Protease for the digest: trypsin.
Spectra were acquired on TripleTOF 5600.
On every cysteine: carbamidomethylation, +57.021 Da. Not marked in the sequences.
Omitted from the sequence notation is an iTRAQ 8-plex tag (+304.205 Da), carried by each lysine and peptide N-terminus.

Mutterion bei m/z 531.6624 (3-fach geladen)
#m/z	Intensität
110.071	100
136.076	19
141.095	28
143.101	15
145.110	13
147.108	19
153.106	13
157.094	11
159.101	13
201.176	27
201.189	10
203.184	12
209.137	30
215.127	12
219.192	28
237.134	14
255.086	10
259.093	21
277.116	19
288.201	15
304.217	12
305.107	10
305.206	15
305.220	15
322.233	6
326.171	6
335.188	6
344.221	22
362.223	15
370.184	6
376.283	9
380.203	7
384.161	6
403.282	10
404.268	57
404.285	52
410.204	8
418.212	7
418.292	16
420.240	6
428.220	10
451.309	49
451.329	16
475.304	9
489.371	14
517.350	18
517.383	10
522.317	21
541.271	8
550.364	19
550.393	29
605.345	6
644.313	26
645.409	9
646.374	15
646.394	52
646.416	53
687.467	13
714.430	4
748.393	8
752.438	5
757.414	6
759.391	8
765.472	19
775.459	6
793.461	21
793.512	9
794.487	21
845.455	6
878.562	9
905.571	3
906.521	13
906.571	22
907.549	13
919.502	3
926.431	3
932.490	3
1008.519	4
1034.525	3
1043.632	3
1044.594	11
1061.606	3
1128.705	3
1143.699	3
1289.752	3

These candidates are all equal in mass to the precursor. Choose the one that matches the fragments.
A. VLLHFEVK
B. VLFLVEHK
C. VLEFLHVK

Result: C, VLEFLHVK. b and y ions that find a matching peak: 6 for A, 3 for B and 8 for C.

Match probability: 99%
Peak annotations:
  110.071 immonium H
  646.416 b3
  404.285 b1
  550.393 y2
  344.221 y3^2+
  906.571 b5
  522.317 b6^2+
  451.329 y1
  305.220 cleaved tag
  489.371 a2
  687.467 y3
  878.562 a5
  376.283 a1
  775.459 b4-18
  1043.632 b6